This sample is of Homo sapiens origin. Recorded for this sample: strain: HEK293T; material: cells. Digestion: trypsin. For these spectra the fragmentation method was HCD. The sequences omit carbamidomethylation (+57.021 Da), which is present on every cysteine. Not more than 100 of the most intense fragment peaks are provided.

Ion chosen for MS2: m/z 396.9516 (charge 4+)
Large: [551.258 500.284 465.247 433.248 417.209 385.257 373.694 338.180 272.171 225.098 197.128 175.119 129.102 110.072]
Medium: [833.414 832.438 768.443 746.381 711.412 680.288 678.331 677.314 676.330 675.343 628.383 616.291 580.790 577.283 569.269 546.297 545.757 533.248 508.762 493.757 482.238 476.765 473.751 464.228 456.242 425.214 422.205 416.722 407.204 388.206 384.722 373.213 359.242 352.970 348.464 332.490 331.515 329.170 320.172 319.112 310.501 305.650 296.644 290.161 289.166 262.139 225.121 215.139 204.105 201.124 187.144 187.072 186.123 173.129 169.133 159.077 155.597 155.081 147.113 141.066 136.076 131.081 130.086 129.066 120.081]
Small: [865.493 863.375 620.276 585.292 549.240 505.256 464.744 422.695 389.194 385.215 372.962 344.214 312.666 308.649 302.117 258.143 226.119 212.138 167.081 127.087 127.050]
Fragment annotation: 465.247 -> y8++; 433.248 -> y8-CH4SO++; 110.072 -> immonium H; 272.171 -> y2; 225.098 -> b2; 175.119 -> y1; 385.257 -> y3; 551.258 -> b6-H2O; 338.180 -> b3; 500.284 -> y4; 310.501 -> y8+++; 407.204 -> b4-H2O; 416.722 -> y7++; 476.765 -> y9-CH4SO++; 384.722 -> y7-CH4SO++; 482.238 -> b5; 628.383 -> y5; 569.269 -> b6; 464.228 -> b5-H2O; 508.762 -> y9++; 425.214 -> b4; 320.172 -> b3-H2O; 832.438 -> y7; 388.206 -> y6++; 580.790 -> y11++; 456.242 -> y8-H2O++; 711.412 -> y6-CH4SO; 204.105 -> b4-H2O++; 258.143 -> internal LSG; 302.117 -> internal PGM(ox); 865.493 -> y8-CH4SO
Peptide call: HSLSGSSPGM(ox)KDIPR, probability 99%
Modifications: oxidation on M10 | Elemental formula: C65H109N21O23S | Precursor error: +3.0 ppm | Intensity explained: 45% | Bond coverage: 13 of 14 | From protein: Serine/arginine repetitive matrix protein 2 (SRRM2, Q9UQ35) | Protein positions: 1457-1471